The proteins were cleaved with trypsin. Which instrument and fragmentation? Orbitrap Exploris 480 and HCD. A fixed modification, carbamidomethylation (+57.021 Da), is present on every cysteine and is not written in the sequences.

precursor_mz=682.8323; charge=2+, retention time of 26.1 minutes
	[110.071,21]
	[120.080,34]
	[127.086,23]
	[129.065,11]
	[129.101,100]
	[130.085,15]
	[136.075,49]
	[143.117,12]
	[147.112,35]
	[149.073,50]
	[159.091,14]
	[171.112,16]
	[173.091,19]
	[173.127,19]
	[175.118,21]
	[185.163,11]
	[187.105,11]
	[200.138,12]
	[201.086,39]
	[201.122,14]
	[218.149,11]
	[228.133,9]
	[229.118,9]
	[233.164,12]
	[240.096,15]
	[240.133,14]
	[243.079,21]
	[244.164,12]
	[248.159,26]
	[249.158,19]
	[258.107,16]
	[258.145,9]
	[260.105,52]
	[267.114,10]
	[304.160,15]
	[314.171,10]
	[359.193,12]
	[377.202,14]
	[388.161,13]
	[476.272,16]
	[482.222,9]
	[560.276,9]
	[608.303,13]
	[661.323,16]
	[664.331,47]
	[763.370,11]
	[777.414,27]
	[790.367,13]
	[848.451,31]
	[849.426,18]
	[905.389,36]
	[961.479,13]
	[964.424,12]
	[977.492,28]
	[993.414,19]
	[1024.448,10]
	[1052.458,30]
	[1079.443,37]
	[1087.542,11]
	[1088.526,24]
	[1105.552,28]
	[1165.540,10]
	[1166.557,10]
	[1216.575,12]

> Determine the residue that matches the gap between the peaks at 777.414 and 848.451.
The match is alanine (A): gap 71.037, residue mass 71.037.

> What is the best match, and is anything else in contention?
MQQEALGMVETK, 99%

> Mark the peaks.
147.11 y1, 248.16 y2, 377.20 y3, 476.27 y4, 664.33 y6, 777.41 y7, 848.45 y8, 977.49 y9, 1105.55 y10, 260.11 b2, 388.16 b3, 129.10 y1-H2O, 130.09 y1-NH3, 359.19 y3-H2O, 1087.54 y10-H2O, 1088.53 y10-NH3, 1216.58 y11-NH3, 608.30 y11-H2O++, 243.08 b2-NH3, 314.17 internal EAL

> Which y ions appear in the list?
y1, y2, y3, y4, y6, y7, y8, y9 and y10.

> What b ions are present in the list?
b2 and b3.